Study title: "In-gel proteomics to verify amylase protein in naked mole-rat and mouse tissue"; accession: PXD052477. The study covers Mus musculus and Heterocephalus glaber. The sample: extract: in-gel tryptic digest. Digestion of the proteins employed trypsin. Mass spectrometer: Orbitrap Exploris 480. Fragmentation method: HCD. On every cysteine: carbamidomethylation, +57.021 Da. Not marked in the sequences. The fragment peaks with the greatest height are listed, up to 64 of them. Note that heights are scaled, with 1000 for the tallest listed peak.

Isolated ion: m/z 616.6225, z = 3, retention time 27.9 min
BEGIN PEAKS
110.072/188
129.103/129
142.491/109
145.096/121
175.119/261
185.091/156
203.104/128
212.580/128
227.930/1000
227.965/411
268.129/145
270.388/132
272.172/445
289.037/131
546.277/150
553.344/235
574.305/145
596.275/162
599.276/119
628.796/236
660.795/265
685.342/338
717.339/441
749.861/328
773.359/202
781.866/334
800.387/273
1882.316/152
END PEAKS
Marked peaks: 175.119: y1 +R, 272.172: y2 +P, 596.275: y10^2+, 660.795: y11^2+ +E, 717.339: y12^2+ +L, 781.866: y13^2+ +E, 185.091: b2 +[+42.0106]-AA, 599.276: y5-18, 628.796: y11-64^2+, 685.342: y12-64^2+, 749.861: y13-64^2+, 268.129: b3-18
Proposed sequence: [+42.0106]-AATELERPSSM[+15.9949]ESEPR
Confidence in the match: strong, 90%
Formula: C74H122N22O31S; Monoisotopic mass: 1846.8367 Da; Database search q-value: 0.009